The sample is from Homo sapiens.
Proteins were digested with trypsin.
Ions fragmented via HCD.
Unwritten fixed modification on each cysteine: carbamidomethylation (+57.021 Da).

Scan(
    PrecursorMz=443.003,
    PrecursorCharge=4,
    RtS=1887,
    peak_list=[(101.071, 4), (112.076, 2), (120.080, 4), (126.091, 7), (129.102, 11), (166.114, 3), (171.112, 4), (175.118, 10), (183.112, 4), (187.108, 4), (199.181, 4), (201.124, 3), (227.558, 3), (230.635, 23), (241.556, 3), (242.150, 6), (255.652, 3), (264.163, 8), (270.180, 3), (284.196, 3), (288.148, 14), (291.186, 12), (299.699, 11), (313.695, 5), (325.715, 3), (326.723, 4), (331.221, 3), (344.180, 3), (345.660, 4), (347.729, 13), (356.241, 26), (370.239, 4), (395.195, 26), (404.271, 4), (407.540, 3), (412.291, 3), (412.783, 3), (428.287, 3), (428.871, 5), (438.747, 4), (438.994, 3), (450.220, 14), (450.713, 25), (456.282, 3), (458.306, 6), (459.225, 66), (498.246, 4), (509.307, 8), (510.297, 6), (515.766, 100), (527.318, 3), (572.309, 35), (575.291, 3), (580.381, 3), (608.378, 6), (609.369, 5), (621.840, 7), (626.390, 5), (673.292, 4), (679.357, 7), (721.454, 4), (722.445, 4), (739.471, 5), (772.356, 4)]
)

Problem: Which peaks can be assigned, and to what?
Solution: 175.118 = y1, 331.221 = y2, 166.114 = y2^2, 230.635 = y3^2, 575.291 = y4, 288.148 = y4^2, 345.660 = y5^2, 395.195 = y6^2, 459.225 = y7^2, 515.766 = y8^2, 344.180 = y8^3, 572.309 = y9^2, 621.840 = y10^2, 679.357 = y11^2, 171.112 = b1, 284.196 = b2, 412.291 = b3, 527.318 = b4, 264.163 = b4^2, 626.390 = b5, 313.695 = b5^2, 739.471 = b6, 370.239 = b6^2, 673.292 = y5-17, 772.356 = y6-17, 450.220 = y7-18^2, 450.713 = y7-17^2, 509.307 = b4-18, 510.297 = b4-17, 255.652 = b4-17^2, 608.378 = b5-18, 721.454 = b6-18, 722.445 = b6-17, 438.747 = p-17^4, 242.150 = internal LQ, 456.282 = internal LKDV, 101.071 = imm(Q), 438.994 = p-17^4 M+1

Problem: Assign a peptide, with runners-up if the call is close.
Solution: (ac)-KLKDVLLQVDDERR
Assignment confidence: secure
Runners-up: n/a

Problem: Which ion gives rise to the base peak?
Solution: m/z 515.766: y8^2, the last 8 residues (LQVDDERR), charge 2+.

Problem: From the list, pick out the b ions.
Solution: b1, b2, b3, b4, b5 and b6.

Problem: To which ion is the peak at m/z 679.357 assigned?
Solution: m/z 679.357 is y11^2: the last 11 residues (DVLLQVDDERR), charge 2+.